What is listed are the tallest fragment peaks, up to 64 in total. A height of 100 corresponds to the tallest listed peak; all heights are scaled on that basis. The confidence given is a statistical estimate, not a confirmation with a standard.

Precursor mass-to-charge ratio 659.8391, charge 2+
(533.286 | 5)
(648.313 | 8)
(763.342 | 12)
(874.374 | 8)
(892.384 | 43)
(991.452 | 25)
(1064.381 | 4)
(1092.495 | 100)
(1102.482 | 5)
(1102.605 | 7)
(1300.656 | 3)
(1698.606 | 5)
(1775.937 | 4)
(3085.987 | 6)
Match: ILTVEDDNMIR
How sure: secure, 99%
PTMs: none
Molecular formula: C55H95N15O20S
Precursor error: +2.9 ppm
Matched intensity: 86%
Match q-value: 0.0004
Source protein: Stage 0 sporulation protein A homolog (vncR, Q187I9)
Location: 3-13
Measured neutral mass: 1317.664 Da
Residues whose order the peaks leave open: N8-R11
Annotation:
- 533.286: y4
- 648.313: y5
- 763.342: y6
- 874.374: y7-H2O
- 892.384: y7
- 991.452: y8
- 1092.495: y9

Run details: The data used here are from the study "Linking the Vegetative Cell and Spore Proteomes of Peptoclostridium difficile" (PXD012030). The sample material stems from Clostridioides difficile 630. Sample details: strain: 630; method: 15N metabolic labelling; ZIC-HILIC fractionation; nanoLC FT-ICR MS/MS. The sample was digested using trypsin.